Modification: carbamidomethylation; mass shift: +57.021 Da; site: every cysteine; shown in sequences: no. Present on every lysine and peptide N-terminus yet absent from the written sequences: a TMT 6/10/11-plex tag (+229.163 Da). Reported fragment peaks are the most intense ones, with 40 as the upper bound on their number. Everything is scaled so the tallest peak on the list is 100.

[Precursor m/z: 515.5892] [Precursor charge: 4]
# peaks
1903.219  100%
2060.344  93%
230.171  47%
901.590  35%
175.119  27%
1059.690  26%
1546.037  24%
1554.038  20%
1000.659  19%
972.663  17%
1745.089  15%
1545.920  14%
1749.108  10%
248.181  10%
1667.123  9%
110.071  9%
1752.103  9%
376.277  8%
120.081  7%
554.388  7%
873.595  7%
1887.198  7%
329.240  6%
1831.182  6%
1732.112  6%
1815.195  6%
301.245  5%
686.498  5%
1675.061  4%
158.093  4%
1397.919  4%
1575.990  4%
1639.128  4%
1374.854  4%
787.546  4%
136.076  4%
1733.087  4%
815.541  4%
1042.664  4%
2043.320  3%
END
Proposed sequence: VKTNVPVKLFAR, probability 99%
Elemental formula: C88[13C]12H170N21[15N]3O21; Calculated mass: 2058.3286 Da; Precursor error: -0.4 ppm; Explained intensity: 42%; Cleavages seen: 8 of 11; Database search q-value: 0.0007; Observed mass: 2058.328 Da; Stretches of unproven order: P6-K8, F10-A11
Explained peaks: 175.119 = y(1)+; 1059.690 = y(7)+; 329.240 = b(1)+; 686.498 = b(2)+; 787.546 = b(3)+; 901.590 = b(4)+; 1000.659 = b(5)+; 1554.038 = b(8)+; 1667.123 = b(9)+; 158.093 = y(1)-NH3+; 1042.664 = y(7)-NH3+; 301.245 = a(1)+; 873.595 = a(4)+; 972.663 = a(5)+; 1639.128 = a(9)+; 554.388 = int. PVK; 120.081 = imm. F; 230.171 = cleaved tag

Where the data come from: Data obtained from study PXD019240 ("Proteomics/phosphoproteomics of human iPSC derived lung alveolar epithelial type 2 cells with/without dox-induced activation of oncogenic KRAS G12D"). The biological material was derived from Homo sapiens. Experimental condition: strain: iPSC line with NKX2-1 GFP and SFTPC tdTomato reporters; material: iPSC-derived alveolar epithelial type 2 cells; genotype: doxycycline-inducible KRAS G12D in AAVS1; extract: whole proteome; tmt mix: doxycycline vs vehicle. Enzymatic digestion was performed using trypsin. The mass spectrometer used for acquisition was Q Exactive HF-X. Peaks come from MaxQuant's processed lists, in which most multiply charged fragments are given as 1+.